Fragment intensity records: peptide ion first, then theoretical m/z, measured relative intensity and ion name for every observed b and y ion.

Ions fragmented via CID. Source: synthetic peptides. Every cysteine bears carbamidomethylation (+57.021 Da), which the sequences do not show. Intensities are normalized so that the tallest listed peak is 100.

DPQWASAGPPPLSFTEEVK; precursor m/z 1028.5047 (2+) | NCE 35
<peaks>
    [341.146 2] (b3)
    [375.224 1] (y3)
    [504.266 2] (y4)
    [525.279 1] (y9²⁺)
    [527.225 9] (b4)
    [573.806 1] (y10²⁺)
    [598.262 18] (b5)
    [605.314 5] (y5)
    [622.332 2] (y11²⁺)
    [685.294 8] (b6)
    [686.361 2] (y13²⁺)
    [729.877 1] (y14²⁺)
    [752.383 6] (y6)
    [756.331 23] (b7)
    [765.396 1] (y15²⁺)
    [813.353 57] (b8)
    [839.415 8] (y7)
    [858.436 7] (y16²⁺)
    [910.405 3] (b9)
    [952.499 1] (y8)
    [970.991 8] (y18²⁺)
    [1007.458 2] (b10)
    [1049.551 2] (y9)
    [1146.604 8] (y10)
    [1217.595 4] (b12)
    [1243.657 100] (y11)
    [1300.678 82] (y12)
    [1304.627 3] (b13)
    [1371.715 20] (y13)
    [1451.695 4] (b14)
    [1458.747 36] (y14)
    [1529.785 17] (y15)
    [1552.743 2] (b15)
    [1681.786 2] (b16)
    [1715.864 4] (y16)
    [1810.828 2] (b17)
    [1843.922 1] (y17)
    [1909.897 4] (b18)
    [1940.975 1] (y18)
</peaks>

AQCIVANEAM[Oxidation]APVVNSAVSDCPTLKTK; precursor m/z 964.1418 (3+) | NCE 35
<peaks>
    [344.224 2] (y6²⁺)
    [360.134 69] (b3)
    [376.255 14] (y3)
    [424.239 28] (y7²⁺)
    [473.218 34] (b4)
    [481.752 26] (y8²⁺)
    [489.340 3] (y4)
    [572.286 81] (b5)
    [590.387 7] (y5)
    [610.321 6] (y11²⁺)
    [643.323 100] (b6)
    [687.440 30] (y6)
    [710.859 70] (y13²⁺)
    [757.366 25] (b7)
    [760.393 38] (y14²⁺)
    [809.927 9] (y15²⁺)
    [847.471 78] (y7)
    [886.409 75] (b8)
    [957.446 1] (b9)
    [1049.530 59] (y9)
    [1104.481 33] (b10)
    [1148.598 20] (y10)
    [1175.518 50] (b11)
    [1219.635 11] (y11)
    [1306.667 19] (y12)
    [1322.132 5] (b25²⁺)
    [1371.640 9] (b13)
    [1372.656 8] (b26²⁺)
    [1420.710 16] (y13)
    [1470.708 10] (b14)
    [1584.751 7] (b15)
    [1671.783 1] (b16)
    [1742.820 3] (b17)
    [1841.888 3] (b18)
</peaks>

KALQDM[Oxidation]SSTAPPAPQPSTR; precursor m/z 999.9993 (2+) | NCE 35
<peaks>
    [313.223 1] (b3)
    [363.199 1] (y3)
    [441.282 1] (b4)
    [460.251 8] (y4)
    [511.275 1] (y10²⁺)
    [525.250 1] (b10²⁺)
    [556.309 6] (b5)
    [588.310 1] (y5)
    [605.315 1] (y12²⁺)
    [622.303 1] (b12²⁺)
    [685.363 25] (y6)
    [703.344 1] (b6)
    [706.348 1] (b14²⁺)
    [722.348 1] (y14²⁺)
    [756.400 1] (y7)
    [770.377 1] (b15²⁺)
    [790.376 1] (b7)
    [818.904 1] (b16²⁺)
    [843.891 1] (y16²⁺)
    [853.453 7] (y8)
    [862.420 1] (b17²⁺)
    [877.408 1] (b8)
    [900.433 1] (y17²⁺)
    [935.952 4] (y18²⁺)
    [950.505 100] (y9)
    [978.456 4] (b9)
    [1021.543 12] (y10)
    [1049.493 30] (b10)
    [1122.590 5] (y11)
    [1146.546 2] (b11)
    [1209.622 5] (y12)
    [1243.599 1] (b12)
    [1296.654 7] (y13)
    [1314.636 9] (b13)
    [1411.689 1] (b14)
    [1443.690 10] (y14)
    [1539.747 5] (b15)
    [1558.717 3] (y15)
    [1636.800 1] (b16)
    [1686.775 1] (y16)
    [1723.832 1] (b17)
    [1799.859 1] (y17)
    [1824.880 1] (b18)
    [1870.896 1] (y18)
</peaks>

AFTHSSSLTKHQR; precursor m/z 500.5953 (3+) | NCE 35
<peaks>
    [152.092 1] (y2²⁺)
    [175.119 3] (y1)
    [219.113 9] (b2)
    [220.622 11] (y3²⁺)
    [229.113 1] (b4²⁺)
    [284.669 3] (y4²⁺)
    [303.178 8] (y2)
    [316.145 1] (b6²⁺)
    [320.160 4] (b3)
    [335.193 4] (y5²⁺)
    [391.735 1] (y6²⁺)
    [416.203 7] (b8²⁺)
    [435.251 4] (y7²⁺)
    [440.236 33] (y3)
    [457.219 7] (b4)
    [478.767 10] (y8²⁺)
    [522.283 30] (y9²⁺)
    [530.775 1] (b10²⁺)
    [544.251 2] (b5)
    [568.331 7] (y4)
    [590.813 35] (y10²⁺)
    [599.304 2] (b11²⁺)
    [631.283 1] (b6)
    [641.337 100] (y11²⁺)
    [663.333 4] (b12²⁺)
    [669.379 5] (y5)
    [714.871 3] (y12²⁺)
    [718.315 2] (b7)
    [782.463 1] (y6)
    [831.400 2] (b8)
    [869.495 1] (y7)
    [932.447 4] (b9)
    [956.527 1] (y8)
    [1043.559 2] (y9)
    [1060.542 2] (b10)
</peaks>

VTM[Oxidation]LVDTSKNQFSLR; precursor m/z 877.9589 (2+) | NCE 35
<peaks>
    [288.203 4] (y2)
    [348.159 8] (b3)
    [375.235 13] (y3)
    [446.754 1] (y7²⁺)
    [461.243 18] (b4)
    [490.270 2] (y8²⁺)
    [496.260 8] (b9²⁺)
    [522.303 12] (y4)
    [540.793 3] (y9²⁺)
    [553.282 1] (b10²⁺)
    [560.311 12] (b5)
    [598.307 4] (y10²⁺)
    [617.311 3] (b11²⁺)
    [647.841 7] (y11²⁺)
    [650.362 14] (y5)
    [675.338 13] (b6)
    [690.845 3] (b12²⁺)
    [704.383 17] (y12²⁺)
    [734.361 1] (b13²⁺)
    [764.405 66] (y6)
    [777.901 25] (y13²⁺)
    [828.425 36] (y14²⁺)
    [863.418 17] (b8)
    [892.500 24] (y7)
    [979.532 41] (y8)
    [991.513 3] (b9)
    [1080.580 75] (y9)
    [1105.556 5] (b10)
    [1195.607 100] (y10)
    [1233.614 6] (b11)
    [1294.675 32] (y11)
    [1380.683 3] (b12)
    [1407.759 13] (y12)
    [1467.715 2] (b13)
    [1554.794 1] (y13)
    [1580.799 6] (b14)
</peaks>

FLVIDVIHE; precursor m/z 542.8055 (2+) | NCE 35
<peaks>
    [249.140 1] (y4²⁺)
    [261.160 46] (b2)
    [285.119 5] (y2)
    [360.228 25] (b3)
    [363.195 1] (y6²⁺)
    [398.203 5] (y3)
    [412.729 5] (y7²⁺)
    [469.271 3] (y8²⁺)
    [469.279 3] (b8²⁺)
    [473.312 8] (b4)
    [497.272 6] (y4)
    [588.339 4] (b5)
    [612.299 26] (y5)
    [687.408 4] (b6)
    [725.383 60] (y6)
    [800.492 4] (b7)
    [824.451 100] (y7)
    [937.535 4] (y8)
    [937.551 4] (b8)
</peaks>

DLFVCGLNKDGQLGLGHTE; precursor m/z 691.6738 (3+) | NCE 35
<peaks>
    [222.098 1] (y4²⁺)
    [229.118 4] (b2)
    [249.108 2] (y2)
    [307.151 1] (y6²⁺)
    [363.693 5] (y7²⁺)
    [376.187 16] (b3)
    [386.167 3] (y3)
    [427.722 1] (y8²⁺)
    [443.188 24] (y4)
    [456.233 2] (y9²⁺)
    [475.255 12] (b4)
    [524.268 1] (b9²⁺)
    [556.273 16] (y5)
    [577.794 3] (y11²⁺)
    [581.782 8] (b10²⁺)
    [610.292 24] (b11²⁺)
    [613.294 100] (y6)
    [634.815 7] (y12²⁺)
    [635.286 11] (b5)
    [674.322 36] (b12²⁺)
    [691.357 1] (y13²⁺)
    [719.868 17] (y14²⁺)
    [726.378 24] (y7)
    [730.864 96] (b13²⁺)
    [759.375 15] (b14²⁺)
    [799.883 49] (y15²⁺)
    [805.391 7] (b7)
    [815.917 49] (b15²⁺)
    [844.427 5] (b16²⁺)
    [849.417 37] (y16²⁺)
    [854.437 3] (y8)
    [911.458 4] (y9)
    [912.957 9] (b17²⁺)
    [919.434 3] (b8)
    [922.952 36] (y17²⁺)
    [963.481 7] (b18²⁺)
    [979.494 1] (y18²⁺)
    [1026.485 2] (y10)
    [1047.529 2] (b9)
    [1154.580 1] (y11)
    [1162.556 3] (b10)
    [1219.578 3] (b11)
    [1268.623 1] (y12)
    [1347.636 3] (b12)
    [1460.720 1] (b13)
</peaks>

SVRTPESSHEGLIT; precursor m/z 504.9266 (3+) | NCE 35
<peaks>
    [172.108 1] (b3²⁺)
    [187.108 1] (b2)
    [233.150 7] (y2)
    [271.158 1] (b5²⁺)
    [335.680 4] (b6²⁺)
    [343.209 1] (b3)
    [346.234 1] (y3)
    [378.698 1] (y7²⁺)
    [379.196 2] (b7²⁺)
    [422.214 3] (y8²⁺)
    [422.712 3] (b8²⁺)
    [444.257 1] (b4)
    [491.241 4] (b9²⁺)
    [532.298 1] (y5)
    [541.309 1] (b5)
    [555.762 3] (b10²⁺)
    [584.273 6] (b11²⁺)
    [640.815 100] (b12²⁺)
    [663.836 6] (y12²⁺)
    [669.357 1] (y6)
    [670.352 6] (b6)
    [713.370 1] (y13²⁺)
    [756.389 1] (y7)
    [757.384 1] (b7)
    [843.421 1] (y8)
    [844.416 2] (b8)
    [972.463 1] (y9)
    [981.475 1] (b9)
    [1167.539 1] (b11)
    [1326.665 1] (y12)
</peaks>

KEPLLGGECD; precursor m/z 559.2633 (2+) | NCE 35
<peaks>
    [258.145 11] (b2)
    [291.186 1] (b5²⁺)
    [294.075 26] (y2)
    [348.208 1] (b7²⁺)
    [355.198 1] (b3)
    [412.729 5] (b8²⁺)
    [423.118 4] (y3)
    [468.282 42] (b4)
    [480.139 9] (y4)
    [492.745 49] (b9²⁺)
    [537.161 87] (y5)
    [581.366 100] (b5)
    [638.387 15] (b6)
    [650.245 48] (y6)
    [695.409 7] (b7)
    [763.329 3] (y7)
    [824.451 32] (b8)
    [860.382 64] (y8)
    [984.482 6] (b9)
    [989.424 1] (y9)
</peaks>

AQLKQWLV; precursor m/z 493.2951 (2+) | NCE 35
<peaks>
    [200.103 11] (b2)
    [221.145 1] (b4²⁺)
    [231.170 5] (y2)
    [285.174 1] (b5²⁺)
    [313.187 10] (b3)
    [337.205 1] (y5²⁺)
    [378.214 6] (b6²⁺)
    [417.250 5] (y3)
    [434.756 100] (b7²⁺)
    [441.282 2] (b4)
    [457.777 2] (y7²⁺)
    [545.308 1] (y4)
    [569.341 3] (b5)
    [673.403 10] (y5)
    [755.420 17] (b6)
    [786.487 19] (y6)
    [868.504 16] (b7)
</peaks>